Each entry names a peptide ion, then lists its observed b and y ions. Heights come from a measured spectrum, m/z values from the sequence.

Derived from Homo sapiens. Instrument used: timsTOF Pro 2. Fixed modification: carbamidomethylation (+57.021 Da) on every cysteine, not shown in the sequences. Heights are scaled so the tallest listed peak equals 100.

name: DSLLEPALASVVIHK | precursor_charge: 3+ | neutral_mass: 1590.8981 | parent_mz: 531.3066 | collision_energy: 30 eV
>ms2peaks
316.150 / 74 b3+
397.256 / 60 y3+
429.234 / 34 b4+
496.324 / 22 y4+
517.821 / 72 y10++
655.330 / 50 b6+
682.425 / 100 y6+
726.367 / 32 b7+
753.462 / 36 y7+
866.546 / 37 y8+
937.583 / 51 y9+
997.520 / 36 b10+
1034.636 / 31 y10+

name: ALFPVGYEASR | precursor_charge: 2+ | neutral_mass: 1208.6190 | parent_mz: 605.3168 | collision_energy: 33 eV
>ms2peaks
332.197 / 42 b3+
462.231 / 35 y4+
625.294 / 52 y5+
682.315 / 93 y6+
748.403 / 14 b7+
781.384 / 71 y7+
878.437 / 100 y8+
1025.505 / 29 y9+

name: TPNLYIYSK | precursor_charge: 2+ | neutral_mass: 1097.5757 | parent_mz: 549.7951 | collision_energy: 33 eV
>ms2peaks
234.145 / 59 y2+
397.208 / 87 y3+
426.235 / 100 b4+
510.292 / 79 y4+
673.356 / 44 y5+
786.440 / 77 y6+
900.483 / 49 y7+